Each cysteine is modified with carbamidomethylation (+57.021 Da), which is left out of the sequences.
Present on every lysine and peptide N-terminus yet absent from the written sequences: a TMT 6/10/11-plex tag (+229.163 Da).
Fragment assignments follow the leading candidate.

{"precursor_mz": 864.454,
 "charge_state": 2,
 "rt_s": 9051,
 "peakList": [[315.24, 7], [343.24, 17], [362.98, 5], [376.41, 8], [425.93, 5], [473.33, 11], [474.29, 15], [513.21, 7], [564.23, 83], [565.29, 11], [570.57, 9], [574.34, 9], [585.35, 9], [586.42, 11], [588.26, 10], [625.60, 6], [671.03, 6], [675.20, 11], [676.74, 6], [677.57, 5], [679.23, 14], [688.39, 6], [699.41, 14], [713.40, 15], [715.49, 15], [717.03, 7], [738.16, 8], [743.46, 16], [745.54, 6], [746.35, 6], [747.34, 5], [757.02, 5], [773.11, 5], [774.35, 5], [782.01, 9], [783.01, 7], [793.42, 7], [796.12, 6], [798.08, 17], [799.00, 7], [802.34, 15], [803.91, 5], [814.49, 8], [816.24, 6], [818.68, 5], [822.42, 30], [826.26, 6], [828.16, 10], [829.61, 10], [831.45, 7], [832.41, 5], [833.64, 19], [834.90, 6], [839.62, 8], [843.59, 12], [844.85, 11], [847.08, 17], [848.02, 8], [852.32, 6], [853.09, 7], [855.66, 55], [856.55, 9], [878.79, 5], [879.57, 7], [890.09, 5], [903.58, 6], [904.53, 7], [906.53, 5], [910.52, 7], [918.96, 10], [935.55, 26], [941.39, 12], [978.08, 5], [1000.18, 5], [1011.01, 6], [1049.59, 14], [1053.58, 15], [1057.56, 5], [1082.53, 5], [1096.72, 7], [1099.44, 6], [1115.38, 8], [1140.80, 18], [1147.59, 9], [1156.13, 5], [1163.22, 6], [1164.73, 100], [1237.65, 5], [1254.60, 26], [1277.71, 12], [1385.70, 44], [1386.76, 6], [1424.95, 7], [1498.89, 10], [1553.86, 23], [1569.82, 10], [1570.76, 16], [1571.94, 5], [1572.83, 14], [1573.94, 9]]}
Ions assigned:
- y4, 564.23
- y5, 679.23
- y6, 793.42
- y7, 906.53
- y8, 1053.58
- y10, 1254.60
- y11, 1385.70
- b1, 343.24
- b2, 474.29
- b3, 588.26
- b5, 822.42
- b6, 935.55
- b7, 1049.59
- b8, 1164.73
- b9, 1277.71
- b11, 1553.86
- y10-NH3, 1237.65
- b8-NH3, 1147.59
- a1, 315.24
- precursor-H2O²⁺, 855.66
- y4 13C, 565.29
- y11 13C, 1386.76
ID: IMNSFINDIFER (near certain)
PTMs: only the fixed ones
Elemental formula: C75[13C]4H123N18[15N]O22S
Explained intensity: 45%
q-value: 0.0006
Protein: Histone H2B (PAPYR_3997, A0ABQ8UJD0)
Location: 63-74
Stretches of unproven order: F10-E11

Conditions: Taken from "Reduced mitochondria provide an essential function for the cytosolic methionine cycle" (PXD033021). This sample is of Paratrimastix pyriformis origin. Conditions of this sample: material: cells; tmt channels: differential centrifugation subcellular fractions (LOPIT). Enzyme used for proteolysis: trypsin. Acquisition: CID on Orbitrap Fusion. Fragments were measured at unit resolution, so match them within 0.5 m/z.